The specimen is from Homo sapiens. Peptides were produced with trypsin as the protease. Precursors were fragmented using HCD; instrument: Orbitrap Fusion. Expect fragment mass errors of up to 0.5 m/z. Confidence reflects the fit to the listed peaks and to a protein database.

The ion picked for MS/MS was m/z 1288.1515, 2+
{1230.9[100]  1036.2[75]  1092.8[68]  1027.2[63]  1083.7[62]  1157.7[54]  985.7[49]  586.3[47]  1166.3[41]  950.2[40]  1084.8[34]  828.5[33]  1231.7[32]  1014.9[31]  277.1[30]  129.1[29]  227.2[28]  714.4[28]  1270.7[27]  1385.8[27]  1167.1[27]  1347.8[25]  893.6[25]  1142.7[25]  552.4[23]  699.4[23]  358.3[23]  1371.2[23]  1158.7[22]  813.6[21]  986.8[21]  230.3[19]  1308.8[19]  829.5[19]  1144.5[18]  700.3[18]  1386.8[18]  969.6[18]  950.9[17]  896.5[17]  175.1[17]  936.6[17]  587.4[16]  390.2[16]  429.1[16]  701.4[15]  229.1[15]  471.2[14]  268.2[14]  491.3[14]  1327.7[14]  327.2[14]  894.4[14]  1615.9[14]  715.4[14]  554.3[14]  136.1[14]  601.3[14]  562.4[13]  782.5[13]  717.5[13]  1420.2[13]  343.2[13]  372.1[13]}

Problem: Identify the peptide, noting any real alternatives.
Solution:
1. KTKPMLETEVLDNDGGGLATIFEP	secure, 99%

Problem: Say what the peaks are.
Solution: {"b(2) +KT": 230.3, "b(3) +K": 358.3, "b(5) +PM": 586.3, "b(6) +L": 699.4, "b(7) +E": 828.5, "b(10) +TEV": 1157.7, "b(11) +L": 1270.7, "b(12) +D": 1385.8, "b(17)++": 893.6, "b(18)++ +L": 950.2, "b(19)++ +A": 985.7, "b(20)++ +T": 1036.2, "b(21)++ +I": 1092.8, "b(22)++ +F": 1166.3, "b(23)++ +E": 1230.9, "y(2)-H2O": 227.2, "b(5) iso1": 587.4, "b(10) iso1": 1158.7, "b(12) iso1": 1386.8}

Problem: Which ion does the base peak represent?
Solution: m/z 1230.9, ion b(23)++, the first 23 residues (KTKPMLETEVLDNDGGGLATIFE), charge 2+.

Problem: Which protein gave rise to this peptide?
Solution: Exportin-5 (XPO5, Q9HAV4), residues 1181 to 1204.

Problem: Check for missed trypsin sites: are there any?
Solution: Uncut after K1; total 1.